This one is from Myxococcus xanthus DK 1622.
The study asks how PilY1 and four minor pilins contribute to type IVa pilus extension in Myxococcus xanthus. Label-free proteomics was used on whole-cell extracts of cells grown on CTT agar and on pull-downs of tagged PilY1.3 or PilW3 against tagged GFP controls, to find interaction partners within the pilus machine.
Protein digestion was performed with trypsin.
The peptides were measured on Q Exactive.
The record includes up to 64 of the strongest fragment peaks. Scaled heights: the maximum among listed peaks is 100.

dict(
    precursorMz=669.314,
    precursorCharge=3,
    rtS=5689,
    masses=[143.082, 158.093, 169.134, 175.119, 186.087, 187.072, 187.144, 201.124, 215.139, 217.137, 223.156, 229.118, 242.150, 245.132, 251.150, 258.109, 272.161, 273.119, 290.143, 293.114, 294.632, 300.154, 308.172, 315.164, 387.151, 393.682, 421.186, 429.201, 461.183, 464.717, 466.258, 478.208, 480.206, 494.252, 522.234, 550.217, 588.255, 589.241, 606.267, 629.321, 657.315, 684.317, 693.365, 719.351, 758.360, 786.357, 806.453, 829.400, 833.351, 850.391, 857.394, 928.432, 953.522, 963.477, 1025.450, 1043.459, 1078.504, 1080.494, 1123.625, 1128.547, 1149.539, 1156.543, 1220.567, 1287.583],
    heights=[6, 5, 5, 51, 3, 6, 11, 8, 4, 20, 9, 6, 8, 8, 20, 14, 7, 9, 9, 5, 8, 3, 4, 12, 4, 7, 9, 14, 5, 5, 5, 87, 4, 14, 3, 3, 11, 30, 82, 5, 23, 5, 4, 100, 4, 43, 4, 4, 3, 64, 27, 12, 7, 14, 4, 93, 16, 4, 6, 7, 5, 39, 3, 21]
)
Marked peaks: 143.082 -> internal-AA, 158.093 -> y1-NH3, 175.119 -> y1, 186.087 -> internal-QG, 187.072 -> internal-AD, 201.124 -> internal-DL-CO, 217.137 -> internal-LM-CO, 223.156 -> a2, 229.118 -> internal-DL, 242.150 -> internal-IQ, 245.132 -> internal-LM, 251.150 -> b2, 258.109 -> internal-AAD, 273.119 -> y2-NH3, 290.143 -> y2, 293.114 -> internal-YE, 294.632 -> y5-H2O^2, 300.154 -> internal-ADL, 308.172 -> b3, 387.151 -> internal-EAAD, 393.682 -> b6^2, 421.186 -> y3, 429.201 -> b7^2, 461.183 -> y4-NH3, 464.717 -> b8^2, 466.258 -> a4, 478.208 -> y4, 494.252 -> b4, 522.234 -> b9^2, 588.255 -> y5-H2O, 589.241 -> y5-NH3, 606.267 -> y5, 629.321 -> a5, 657.315 -> b5, 719.351 -> y6, 758.360 -> a6, 786.357 -> b6, 829.400 -> a7, 850.391 -> y7, 857.394 -> b7, 928.432 -> b8, 963.477 -> y8, 1025.450 -> b9-H2O, 1043.459 -> b9, 1078.504 -> y9, 1128.547 -> a10, 1149.539 -> y10, 1156.543 -> b10, 1220.567 -> y11, 1287.583 -> b11
Potential peptides:
  HLGWYEAADLMIQGMDR - 99%
Modifications: none | Formula: C88H132N24O26S2 | Share of listed intensity explained: 92% | Bonds covered: 15 of 16 | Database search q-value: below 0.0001 | From protein: Isocitrate dehydrogenase [NADP] (icd, Q1D6J3) | Location: 377-393 | Residues whose order the peaks leave open: H1-L2